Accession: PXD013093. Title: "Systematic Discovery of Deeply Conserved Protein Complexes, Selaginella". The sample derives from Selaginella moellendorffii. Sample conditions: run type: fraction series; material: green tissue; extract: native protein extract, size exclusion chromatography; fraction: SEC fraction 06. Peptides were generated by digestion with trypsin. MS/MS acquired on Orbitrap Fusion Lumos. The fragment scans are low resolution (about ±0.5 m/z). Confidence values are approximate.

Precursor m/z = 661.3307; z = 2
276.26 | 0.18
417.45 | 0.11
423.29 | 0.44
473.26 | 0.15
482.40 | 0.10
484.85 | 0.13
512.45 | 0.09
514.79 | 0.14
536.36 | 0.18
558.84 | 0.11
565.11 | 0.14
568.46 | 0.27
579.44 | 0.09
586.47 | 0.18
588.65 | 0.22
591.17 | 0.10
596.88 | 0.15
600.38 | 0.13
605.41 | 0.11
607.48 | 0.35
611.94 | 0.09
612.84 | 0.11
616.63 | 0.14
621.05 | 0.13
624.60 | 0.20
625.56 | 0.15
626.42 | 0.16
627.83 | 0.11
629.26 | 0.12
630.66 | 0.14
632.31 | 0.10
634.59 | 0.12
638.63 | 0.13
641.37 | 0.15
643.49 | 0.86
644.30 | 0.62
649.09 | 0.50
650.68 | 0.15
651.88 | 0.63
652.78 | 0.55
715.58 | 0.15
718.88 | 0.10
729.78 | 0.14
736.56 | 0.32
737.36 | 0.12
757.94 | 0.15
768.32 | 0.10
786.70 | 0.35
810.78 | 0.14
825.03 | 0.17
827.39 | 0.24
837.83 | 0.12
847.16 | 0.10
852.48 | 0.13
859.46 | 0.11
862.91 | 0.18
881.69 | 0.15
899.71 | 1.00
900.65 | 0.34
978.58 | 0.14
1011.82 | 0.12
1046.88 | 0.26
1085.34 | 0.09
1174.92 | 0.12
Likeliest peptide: TLEEIEALFQE, probability 99%
Modifications: none; Formula: C59H92N12O22; Calculated mass: 1320.6449 Da; Precursor mass error: +1.5 ppm; Share of listed intensity explained: 39%; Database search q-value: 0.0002; Measured neutral mass: 1320.647 Da; Order not fixed by the main ion series: T1-E3
Marked peaks:
y2 276.26
y3 423.29
b4 473.26
y4 536.36
b5-18 568.46
b5 586.47
y5 607.48
prec-18(2+) 651.88
b6 715.58
y6 736.56
b7 786.70
b8-18 881.69
b8 899.71
b8+i 900.65
y8 978.58
b9 1046.88
b10 1174.92